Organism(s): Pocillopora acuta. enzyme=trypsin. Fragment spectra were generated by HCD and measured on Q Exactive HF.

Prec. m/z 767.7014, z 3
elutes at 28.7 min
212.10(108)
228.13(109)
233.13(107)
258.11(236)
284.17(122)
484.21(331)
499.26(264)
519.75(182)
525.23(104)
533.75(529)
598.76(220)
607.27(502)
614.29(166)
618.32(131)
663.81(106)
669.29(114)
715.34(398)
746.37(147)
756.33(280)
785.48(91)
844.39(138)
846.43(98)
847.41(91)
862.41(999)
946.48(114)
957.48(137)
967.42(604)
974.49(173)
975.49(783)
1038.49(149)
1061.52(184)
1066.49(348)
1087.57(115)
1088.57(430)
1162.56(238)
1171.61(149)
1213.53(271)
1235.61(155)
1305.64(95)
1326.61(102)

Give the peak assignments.
284.17: y2, 499.26: y5, 614.29: y6, 715.34: y7, 862.41: y8, 975.49: y9, 1088.57: y10, 1235.61: y11, 669.29: b6, 756.33: b7, 967.42: b9, 484.21: b9^2, 1066.49: b10, 533.75: b10^2, 1213.53: b11, 607.27: b11^2, 1326.61: b12, 663.81: b12^2, 957.48: y9-18, 1171.61: y11-64, 525.23: b10-17^2, 598.76: b11-17^2, 1038.49: a10, 746.37: prec-64^3, 212.10: internal-PN

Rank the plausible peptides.
NGDRPESPNVM(ox)IIFTDGGTHK (very strong, 99%)

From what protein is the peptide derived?
VWFA domain-containing protein (PMEA_00009234, A0AAU9WQ06, Pocillopora meandrina), residues 122 to 142 (shared; other genes: 4).